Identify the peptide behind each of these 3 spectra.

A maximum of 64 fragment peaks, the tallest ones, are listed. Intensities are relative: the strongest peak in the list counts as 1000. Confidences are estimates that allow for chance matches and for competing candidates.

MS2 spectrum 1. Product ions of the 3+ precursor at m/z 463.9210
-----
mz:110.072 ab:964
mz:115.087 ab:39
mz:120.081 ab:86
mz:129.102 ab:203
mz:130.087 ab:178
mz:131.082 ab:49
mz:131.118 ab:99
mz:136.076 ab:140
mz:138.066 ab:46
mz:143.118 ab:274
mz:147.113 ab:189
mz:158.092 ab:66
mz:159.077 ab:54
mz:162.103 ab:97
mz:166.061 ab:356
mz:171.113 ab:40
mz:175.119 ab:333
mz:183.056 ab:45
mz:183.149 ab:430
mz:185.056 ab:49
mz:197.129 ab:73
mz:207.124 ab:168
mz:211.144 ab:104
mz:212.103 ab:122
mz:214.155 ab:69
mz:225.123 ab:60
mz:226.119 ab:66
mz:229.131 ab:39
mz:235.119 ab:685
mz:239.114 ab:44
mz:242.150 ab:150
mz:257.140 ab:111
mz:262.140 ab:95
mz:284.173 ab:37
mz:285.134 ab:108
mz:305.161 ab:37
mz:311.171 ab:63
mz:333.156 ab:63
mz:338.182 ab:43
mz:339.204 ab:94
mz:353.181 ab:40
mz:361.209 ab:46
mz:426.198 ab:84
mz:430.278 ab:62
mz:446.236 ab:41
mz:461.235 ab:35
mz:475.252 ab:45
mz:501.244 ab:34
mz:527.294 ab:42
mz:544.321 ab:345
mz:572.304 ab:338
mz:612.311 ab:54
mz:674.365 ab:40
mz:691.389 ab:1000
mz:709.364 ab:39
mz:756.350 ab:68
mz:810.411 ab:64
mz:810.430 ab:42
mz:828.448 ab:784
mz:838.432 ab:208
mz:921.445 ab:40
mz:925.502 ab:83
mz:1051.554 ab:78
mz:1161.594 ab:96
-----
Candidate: PLQLQTHPNVDK - very strong
Mass error: -0.0 ppm
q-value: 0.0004
Peak labels:
- imm H, 110.072
- a2, 183.149
- y5, 572.304
- y1-H2O, 129.102
- y1, 147.113
- y1-NH3, 130.087
- b2, 211.144
- y10-H2O, 1161.594
- y2, 262.140
- b3, 339.204
- int(PNVD), 426.198
- y9, 1051.554
- y7, 810.411
- int(PNV), 311.171
- y3, 361.209
- y4, 475.252
- y8-NH3, 921.445
- y6, 709.364

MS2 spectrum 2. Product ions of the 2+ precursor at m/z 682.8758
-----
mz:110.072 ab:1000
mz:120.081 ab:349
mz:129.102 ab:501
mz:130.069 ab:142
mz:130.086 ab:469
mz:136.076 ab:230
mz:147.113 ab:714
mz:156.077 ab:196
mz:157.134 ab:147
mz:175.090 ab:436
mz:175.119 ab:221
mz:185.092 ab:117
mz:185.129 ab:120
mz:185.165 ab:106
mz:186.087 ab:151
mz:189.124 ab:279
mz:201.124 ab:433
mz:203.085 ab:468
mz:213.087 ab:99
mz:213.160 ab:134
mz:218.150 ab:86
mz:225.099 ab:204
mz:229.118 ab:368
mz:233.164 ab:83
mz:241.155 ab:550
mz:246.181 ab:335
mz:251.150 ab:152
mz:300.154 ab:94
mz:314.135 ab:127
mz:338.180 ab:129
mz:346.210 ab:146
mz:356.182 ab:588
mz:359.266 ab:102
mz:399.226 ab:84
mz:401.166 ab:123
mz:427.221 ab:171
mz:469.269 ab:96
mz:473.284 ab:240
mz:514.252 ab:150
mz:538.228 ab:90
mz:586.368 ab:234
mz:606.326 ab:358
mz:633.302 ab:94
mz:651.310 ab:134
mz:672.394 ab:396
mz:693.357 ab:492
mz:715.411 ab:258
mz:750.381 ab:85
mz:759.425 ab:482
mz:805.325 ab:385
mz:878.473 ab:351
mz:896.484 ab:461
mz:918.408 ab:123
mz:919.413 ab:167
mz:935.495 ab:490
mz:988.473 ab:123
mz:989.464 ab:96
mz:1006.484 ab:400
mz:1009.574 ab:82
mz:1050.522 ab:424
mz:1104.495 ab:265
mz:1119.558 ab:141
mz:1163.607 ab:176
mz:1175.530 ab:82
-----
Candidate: (fo)-VIDLHSPSEIVK - strong
Mass error: +1.7 ppm
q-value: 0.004
Peak labels:
- imm H, 110.072
- y1, 147.113
- b3, 356.182
- b2, 241.155
- y1-H2O, 129.102
- b6, 693.357
- y7, 759.425
- y1-NH3, 130.086
- y8, 896.484
- int(ID-CO), 201.124
- b9, 1006.484
- y6, 672.394
- int(ID), 229.118
- b5, 606.326
- y8-H2O, 878.473
- y2, 246.181
- int(HS), 225.099
- int(PSEI), 427.221
- int(LH), 251.150
- a2, 213.160
- b6-H2O++, 338.180
- int(PSE), 314.135
- b9-H2O, 988.473
- int(SPSE), 401.166
- int(SP), 185.092
- y3, 359.266
- b4, 469.269
- y9, 1009.574

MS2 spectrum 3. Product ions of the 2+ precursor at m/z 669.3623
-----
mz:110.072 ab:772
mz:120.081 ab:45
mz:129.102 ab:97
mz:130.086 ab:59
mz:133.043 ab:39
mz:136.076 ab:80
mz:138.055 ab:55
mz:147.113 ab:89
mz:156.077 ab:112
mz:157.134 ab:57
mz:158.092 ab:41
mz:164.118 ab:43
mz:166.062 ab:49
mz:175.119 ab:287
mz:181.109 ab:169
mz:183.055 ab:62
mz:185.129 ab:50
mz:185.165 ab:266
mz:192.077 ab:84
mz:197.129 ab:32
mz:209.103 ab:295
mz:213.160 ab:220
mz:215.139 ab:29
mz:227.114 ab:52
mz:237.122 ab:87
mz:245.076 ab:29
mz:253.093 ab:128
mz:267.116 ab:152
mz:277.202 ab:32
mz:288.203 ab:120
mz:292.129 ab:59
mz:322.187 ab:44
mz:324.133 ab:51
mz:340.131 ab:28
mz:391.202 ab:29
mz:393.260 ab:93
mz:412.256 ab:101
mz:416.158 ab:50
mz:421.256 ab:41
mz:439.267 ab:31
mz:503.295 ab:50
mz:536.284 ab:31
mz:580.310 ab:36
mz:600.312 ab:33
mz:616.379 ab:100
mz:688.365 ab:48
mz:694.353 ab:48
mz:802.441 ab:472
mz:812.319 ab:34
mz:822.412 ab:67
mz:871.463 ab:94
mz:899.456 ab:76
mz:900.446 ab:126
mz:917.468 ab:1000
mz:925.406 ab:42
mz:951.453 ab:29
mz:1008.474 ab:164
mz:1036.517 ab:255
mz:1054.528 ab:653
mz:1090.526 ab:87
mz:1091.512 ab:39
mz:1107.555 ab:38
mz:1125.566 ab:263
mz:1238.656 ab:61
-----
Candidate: VLAHN(deam)GEINTLR - very strong
Mass error: +0.1 ppm
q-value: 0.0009
Peak labels:
- y8, 917.468
- imm H, 110.072
- y9, 1054.528
- y7, 802.441
- int(AH), 209.103
- y1, 175.119
- a2, 185.165
- y10, 1125.566
- y9-H2O, 1036.517
- b2, 213.160
- int(AH-CO), 181.109
- int(HN(deam)), 253.093
- y8-NH3, 900.446
- y2, 288.203
- y5, 616.379
- a4, 393.260
- y8-H2O, 899.456
- y11, 1238.656
- int(LA-CO), 157.134
- int(LA), 185.129
- y4, 503.295
- int(LAH), 322.187
- b4, 421.256
- y1-NH3, 158.092
- y10-H2O, 1107.555
- int(TL-H2O), 197.129
- b5, 536.284
- int(TL), 215.139

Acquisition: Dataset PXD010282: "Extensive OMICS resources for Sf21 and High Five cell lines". Species in the dataset: Spodoptera frugiperda and Trichoplusia ni. Protease: trypsin. These are deconvoluted peaks, so an ion of higher charge, the precursor included, can appear at its 1+ m/z.